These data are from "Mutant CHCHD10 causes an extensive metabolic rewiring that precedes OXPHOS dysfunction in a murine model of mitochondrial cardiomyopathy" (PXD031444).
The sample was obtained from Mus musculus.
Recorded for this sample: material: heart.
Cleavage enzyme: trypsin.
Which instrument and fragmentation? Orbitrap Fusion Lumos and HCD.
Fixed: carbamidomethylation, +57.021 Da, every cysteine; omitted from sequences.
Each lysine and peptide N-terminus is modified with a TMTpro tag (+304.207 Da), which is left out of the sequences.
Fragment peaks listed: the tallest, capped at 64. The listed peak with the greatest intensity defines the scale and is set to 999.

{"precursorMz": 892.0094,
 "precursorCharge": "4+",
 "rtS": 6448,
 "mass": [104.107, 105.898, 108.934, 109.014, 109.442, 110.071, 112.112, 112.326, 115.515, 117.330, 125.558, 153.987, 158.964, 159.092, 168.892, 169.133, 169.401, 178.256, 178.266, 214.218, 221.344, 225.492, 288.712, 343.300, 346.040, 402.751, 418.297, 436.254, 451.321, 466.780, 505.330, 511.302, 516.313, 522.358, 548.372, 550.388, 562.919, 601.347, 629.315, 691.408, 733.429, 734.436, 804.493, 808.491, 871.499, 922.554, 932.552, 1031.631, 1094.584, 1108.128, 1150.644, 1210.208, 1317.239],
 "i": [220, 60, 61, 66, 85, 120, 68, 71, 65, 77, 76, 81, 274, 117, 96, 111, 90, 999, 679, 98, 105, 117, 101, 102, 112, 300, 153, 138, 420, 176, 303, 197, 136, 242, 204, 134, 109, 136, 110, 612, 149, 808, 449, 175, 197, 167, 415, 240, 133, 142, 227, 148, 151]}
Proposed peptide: VTWIQVSTMEELLDLKAQHPDAK 0.99
Calculated monoisotopic mass: 3563.9843 Da
Precursor error: +6.8 ppm
Explained intensity: 43%
Bond coverage: 12 of 22
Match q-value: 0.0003
Species: Mus musculus
Order taken from the database: V1-T2, S7-M9, E10-L12, L13-D14, L15-Q18, P20-D21
Fragment matches: 451.32 = y_1; 522.36 = y_2; 734.44 = y_4; 871.50 = y_5; 436.25 = y_5 2+; 808.49 = y_9 2+; 922.55 = y_11 2+; 1108.13 = y_14 2+; 1317.24 = y_18 2+; 505.33 = b_2; 691.41 = b_3; 804.49 = b_4; 932.55 = b_5; 1031.63 = b_6; 110.07 = immonium H; 159.09 = immonium W